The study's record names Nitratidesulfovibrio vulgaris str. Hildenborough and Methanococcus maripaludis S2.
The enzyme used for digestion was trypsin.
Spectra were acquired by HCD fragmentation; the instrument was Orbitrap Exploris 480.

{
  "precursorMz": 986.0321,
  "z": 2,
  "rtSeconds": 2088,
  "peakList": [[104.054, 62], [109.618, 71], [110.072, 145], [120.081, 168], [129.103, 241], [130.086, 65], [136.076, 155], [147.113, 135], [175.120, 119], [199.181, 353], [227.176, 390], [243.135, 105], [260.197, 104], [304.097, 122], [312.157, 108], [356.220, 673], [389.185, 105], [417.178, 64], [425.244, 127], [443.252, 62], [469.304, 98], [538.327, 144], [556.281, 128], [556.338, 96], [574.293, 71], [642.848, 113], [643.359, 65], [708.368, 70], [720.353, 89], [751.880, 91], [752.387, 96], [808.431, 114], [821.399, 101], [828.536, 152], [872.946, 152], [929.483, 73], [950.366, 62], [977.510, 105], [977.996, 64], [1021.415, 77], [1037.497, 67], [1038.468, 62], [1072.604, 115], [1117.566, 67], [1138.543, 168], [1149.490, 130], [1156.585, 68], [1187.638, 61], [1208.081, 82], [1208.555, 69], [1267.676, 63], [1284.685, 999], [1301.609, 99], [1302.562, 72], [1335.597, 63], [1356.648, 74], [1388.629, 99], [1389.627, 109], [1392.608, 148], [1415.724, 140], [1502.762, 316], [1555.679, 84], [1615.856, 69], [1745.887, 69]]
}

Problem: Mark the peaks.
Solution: 147.113 is y1, 260.197 is y2, 828.536 is y7, 1072.604 is y9, 1187.638 is y10, 1284.685 is y11, 642.848 is y11^2+, 1415.724 is y12, 708.368 is y12^2+, 1502.762 is y13, 751.880 is y13^2+, 1615.856 is y14, 808.431 is y14^2+, 872.946 is y15^2+, 929.483 is y16^2+, 227.176 is b2, 356.220 is b3, 469.304 is b4, 556.338 is b5, 1356.648 is b12, 129.103 is y1-H2O, 130.086 is y1-NH3, 1267.676 is y11-NH3, 538.327 is b5-H2O, 199.181 is a2, 977.510 is parent-NH3^2+, 243.135 is int IE, 443.252 is int IEIS, 104.054 is imm M, 752.387 is y13^2+ isotope

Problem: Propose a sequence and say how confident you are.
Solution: IIEISMPDEDGRLEILK
Est. probability: 0.99

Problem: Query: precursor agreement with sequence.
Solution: The computed m/z is 986.0270; the error is therefore +5.2 ppm.

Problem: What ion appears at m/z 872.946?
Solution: The identity of the m/z 872.946 peak is y15^2+: the last 15 residues (EISMPDEDGRLEILK), charge 2+.

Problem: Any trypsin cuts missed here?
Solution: 1 (after R12).